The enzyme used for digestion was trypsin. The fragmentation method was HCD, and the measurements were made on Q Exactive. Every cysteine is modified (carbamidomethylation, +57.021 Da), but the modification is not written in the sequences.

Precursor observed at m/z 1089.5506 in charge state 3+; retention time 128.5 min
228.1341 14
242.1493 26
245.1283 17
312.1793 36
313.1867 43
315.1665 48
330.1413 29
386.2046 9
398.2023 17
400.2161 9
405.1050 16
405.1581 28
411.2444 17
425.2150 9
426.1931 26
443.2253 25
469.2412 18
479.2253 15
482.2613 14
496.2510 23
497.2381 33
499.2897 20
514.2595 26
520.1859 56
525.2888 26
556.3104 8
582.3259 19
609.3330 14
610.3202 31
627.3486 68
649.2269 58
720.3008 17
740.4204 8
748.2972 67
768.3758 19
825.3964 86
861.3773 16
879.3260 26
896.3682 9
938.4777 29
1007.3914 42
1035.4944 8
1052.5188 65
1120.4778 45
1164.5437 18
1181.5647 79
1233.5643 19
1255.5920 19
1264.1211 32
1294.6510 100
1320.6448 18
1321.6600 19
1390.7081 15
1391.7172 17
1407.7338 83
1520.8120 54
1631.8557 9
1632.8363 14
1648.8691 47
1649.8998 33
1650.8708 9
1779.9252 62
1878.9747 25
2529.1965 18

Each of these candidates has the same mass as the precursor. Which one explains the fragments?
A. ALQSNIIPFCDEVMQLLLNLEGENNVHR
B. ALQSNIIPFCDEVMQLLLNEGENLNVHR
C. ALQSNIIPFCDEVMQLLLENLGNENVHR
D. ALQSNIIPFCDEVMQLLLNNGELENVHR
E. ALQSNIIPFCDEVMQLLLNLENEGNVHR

Option C: ALQSNIIPFCDEVMQLLLENLGNENVHR.

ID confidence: 99%
Interpreted peaks: 228.1341 -> int NI, 242.1493 -> int LQ, 245.1283 -> int PF, 312.1793 -> y2, 313.1867 -> b3, 315.1665 -> int SNI, 330.1413 -> int QSN, 400.2161 -> b4, 405.1050 -> int CDE, 405.1581 -> int PFC, 411.2444 -> y3, 443.2253 -> int LQSN, 496.2510 -> b5-H2O, 497.2381 -> b5-NH3, 514.2595 -> b5, 520.1859 -> int PFCD, 525.2888 -> y4, 609.3330 -> b6-H2O, 610.3202 -> b6-NH3, 627.3486 -> b6, 649.2269 -> int PFCDE, 740.4204 -> b7, 748.2972 -> int PFCDEV, 768.3758 -> y6, 825.3964 -> y7, 938.4777 -> y8, 1035.4944 -> y9-NH3, 1052.5188 -> y9, 1164.5437 -> y10-NH3, 1181.5647 -> y10, 1255.5920 -> y21-NH3^2+, 1264.1211 -> y21^2+, 1294.6510 -> y11, 1320.6448 -> y22^2+, 1390.7081 -> y12-NH3, 1391.7172 -> y12-NH3 13C, 1407.7338 -> y12, 1520.8120 -> y13, 1631.8557 -> y14-NH3, 1648.8691 -> y14, 1779.9252 -> y15, 1878.9747 -> y16